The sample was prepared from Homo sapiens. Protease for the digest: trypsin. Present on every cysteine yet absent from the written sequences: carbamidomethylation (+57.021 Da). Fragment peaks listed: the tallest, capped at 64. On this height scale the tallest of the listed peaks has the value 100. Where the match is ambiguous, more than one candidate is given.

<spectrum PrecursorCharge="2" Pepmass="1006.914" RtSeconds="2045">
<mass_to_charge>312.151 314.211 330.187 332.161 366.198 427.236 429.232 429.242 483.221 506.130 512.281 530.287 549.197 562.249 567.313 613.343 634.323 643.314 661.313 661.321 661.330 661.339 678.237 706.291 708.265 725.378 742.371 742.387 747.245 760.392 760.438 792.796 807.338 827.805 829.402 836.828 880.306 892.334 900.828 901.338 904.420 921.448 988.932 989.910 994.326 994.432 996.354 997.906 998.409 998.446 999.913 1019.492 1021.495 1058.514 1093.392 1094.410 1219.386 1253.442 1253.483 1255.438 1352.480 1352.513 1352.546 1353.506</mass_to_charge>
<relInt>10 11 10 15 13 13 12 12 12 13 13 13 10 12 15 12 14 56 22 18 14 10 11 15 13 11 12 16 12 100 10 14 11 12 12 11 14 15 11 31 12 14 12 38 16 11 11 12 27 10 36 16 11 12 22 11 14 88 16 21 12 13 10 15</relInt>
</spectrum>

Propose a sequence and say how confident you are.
{"VLESTMVCVDNSEY[+79.9663]MR": "99%"}

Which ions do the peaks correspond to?
a3 at 314.211, TMV internal at 332.161, b4 at 429.232, b5-H2O at 512.281, b5 at 530.287, y3 at 549.197, b6-H2O at 643.314, b6 at 661.321, y4 at 678.237, b7-H2O at 742.387, y5-H2O at 747.245, b7 at 760.392, y12^2+ at 792.796, y13-NH3^2+ at 827.805, y14-NH3^2+ at 892.334, y14^2+ at 900.828, y7 at 994.326, precursor-H2O^2+ at 997.906, precursor-NH3^2+ at 998.409, b9 at 1019.492, y8 at 1093.392, y9 at 1253.442, y10 at 1352.513, y10 iso1 at 1353.506

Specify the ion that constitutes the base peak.
m/z 760.392 represents b7, namely the first 7 residues (VLESTMV), charge 1+.

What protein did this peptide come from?
26S proteasome non-ATPase regulatory subunit 4 (PSMD4, P55036), residues 2 to 17.

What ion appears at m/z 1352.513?
The peak at m/z 1352.513 belongs to y10, i.e. the last 10 residues (VCVDNSEYMR), charge 1+.

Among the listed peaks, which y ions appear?
y3, y4, y7, y8, y9, y10, y12 and y14.